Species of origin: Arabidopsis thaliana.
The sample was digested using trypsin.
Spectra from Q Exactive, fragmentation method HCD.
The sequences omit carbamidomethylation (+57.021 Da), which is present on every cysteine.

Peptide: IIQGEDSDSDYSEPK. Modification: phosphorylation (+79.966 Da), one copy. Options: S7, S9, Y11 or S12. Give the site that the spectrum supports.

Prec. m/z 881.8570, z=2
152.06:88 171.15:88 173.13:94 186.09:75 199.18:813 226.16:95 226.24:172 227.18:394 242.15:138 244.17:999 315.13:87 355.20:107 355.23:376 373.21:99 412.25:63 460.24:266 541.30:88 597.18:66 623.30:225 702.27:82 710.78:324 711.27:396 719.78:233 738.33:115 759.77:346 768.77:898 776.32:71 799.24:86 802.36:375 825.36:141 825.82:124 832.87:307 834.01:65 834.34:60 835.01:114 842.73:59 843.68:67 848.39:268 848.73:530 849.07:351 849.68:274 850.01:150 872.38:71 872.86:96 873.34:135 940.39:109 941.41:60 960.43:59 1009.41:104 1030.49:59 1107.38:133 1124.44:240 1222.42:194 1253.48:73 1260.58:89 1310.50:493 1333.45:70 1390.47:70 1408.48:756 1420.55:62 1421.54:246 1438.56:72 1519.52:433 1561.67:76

The site is S7: IIQGEDS[+79.9663]DSDYSEPK. Localization to S7 is in line with y7 at 825.36 and y8 at 940.39; localization to S9 is not. Modification at S7 explains y5 at 623.30, y6 at 738.33 and y7 at 825.36; modification at Y11 does not. S7 fits y4 at 460.24, y5 at 623.30 and y7 at 825.36; the alternative, S12, fails to.

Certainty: high, 99%
Marked peaks: 186.09 internal QG; 199.18 a2; 226.16 y2-H2O; 227.18 b2; 242.15 internal IQ; 244.17 y2; 315.13 internal QGE; 355.20 y3-H2O; 355.23 b3; 373.21 y3; 412.25 b4; 460.24 y4; 541.30 b5; 623.30 y5; 719.78 y13-H3PO4^2; 738.33 y6; 759.77 y13-H2O^2; 768.77 y13^2; 776.32 y14-H3PO4^2; 825.36 y7; 832.87 parent-H3PO4^2; 872.86 parent-H2O^2; 873.34 parent-NH3^2; 940.39 y8; 1009.41 y9-H3PO4; 1107.38 y9; 1124.44 y10-H3PO4; 1222.42 y10; 1253.48 y11-H3PO4; 1310.50 y12-H3PO4; 1333.45 y11-H2O; 1390.47 y12-H2O; 1408.48 y12; 1438.56 y13-H3PO4; 1519.52 y13-NH3